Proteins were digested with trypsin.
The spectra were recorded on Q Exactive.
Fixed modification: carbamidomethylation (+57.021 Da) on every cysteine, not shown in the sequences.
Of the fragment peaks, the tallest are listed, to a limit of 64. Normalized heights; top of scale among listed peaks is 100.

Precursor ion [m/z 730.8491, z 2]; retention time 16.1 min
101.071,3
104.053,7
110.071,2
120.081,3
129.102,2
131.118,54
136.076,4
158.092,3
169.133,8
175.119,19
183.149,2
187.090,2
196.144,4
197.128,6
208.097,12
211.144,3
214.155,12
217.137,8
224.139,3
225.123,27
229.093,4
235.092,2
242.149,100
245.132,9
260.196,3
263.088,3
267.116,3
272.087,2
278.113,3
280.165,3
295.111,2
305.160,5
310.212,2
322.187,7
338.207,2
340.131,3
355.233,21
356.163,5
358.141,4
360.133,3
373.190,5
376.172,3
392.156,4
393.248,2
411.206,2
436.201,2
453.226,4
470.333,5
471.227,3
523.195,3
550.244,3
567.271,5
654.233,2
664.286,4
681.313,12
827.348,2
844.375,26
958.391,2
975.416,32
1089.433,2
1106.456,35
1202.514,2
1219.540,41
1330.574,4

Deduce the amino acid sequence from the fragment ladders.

Converting the precursor at m/z 730.8491 (2+) to neutral mass gives 1459.684 Da.

Stepping through the y ions from the C-terminus, beginning from water plus a proton (19.018):
y1 175.119: +156.101 = R
y2 322.187: +147.068 = F
y3 453.226: +131.039 = M
y4 567.271: +114.045 = N
y5 681.313: +114.042 = N
y6 844.375: +163.062 = Y
y7 975.416: +131.041 = M
y8 1106.456: +131.040 = M
y9 1219.540: +113.084 = L/I
Whole peptide (MH+) minus the last y ion: 241.15 = possibly L/I + Q (order not shown)

b fragments, read from the N-terminus, starting with one proton (1.007):
b2 242.149: +241.142 = possibly L/I + Q (order not shown)
b3 355.233: +113.084 = L/I

The steps fix [241.142]LMMYNNMFR, where a mass stands for residues that they leave open. L stands for leucine or isoleucine, which have the same mass.

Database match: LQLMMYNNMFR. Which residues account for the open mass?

Gap 241.142 -> LQ (241.143)
Total: 1459.677 Da calculated, 1459.684 Da from the precursor.

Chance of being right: 0.99
Ion assignments:
| m/z | ion |
|---|---|
| 175.119 | y1 |
| 322.187 | y2 |
| 453.226 | y3 |
| 567.271 | y4 |
| 681.313 | y5 |
| 844.375 | y6 |
| 975.416 | y7 |
| 1106.456 | y8 |
| 1219.540 | y9 |
| 242.149 | b2 |
| 355.233 | b3 |
| 158.092 | y1-NH3 |
| 305.160 | y2-NH3 |
| 436.201 | y3-NH3 |
| 550.244 | y4-NH3 |
| 664.286 | y5-NH3 |
| 827.348 | y6-NH3 |
| 958.391 | y7-NH3 |
| 1089.433 | y8-NH3 |
| 1202.514 | y9-NH3 |
| 1330.574 | y10-NH3 |
| 224.139 | b2-H2O |
| 225.123 | b2-NH3 |
| 338.207 | b3-NH3 |
| 214.155 | a2 |
| 217.137 | LM-CO internal |
| 229.093 | NN internal |
| 235.092 | MM-CO internal |
| 245.132 | LM internal |
| 263.088 | MM internal |
| 267.116 | MY-CO internal |
| 278.113 | YN internal |
| 295.111 | MY internal |
| 360.133 | NNM internal |
| 373.190 | QLM internal |
| 376.172 | LMM internal |
| 392.156 | YNN internal |
| 523.195 | MYNN internal |
| 101.071 | immonium Q |
| 104.053 | immonium M |
| 120.081 | immonium F |
| 136.076 | immonium Y |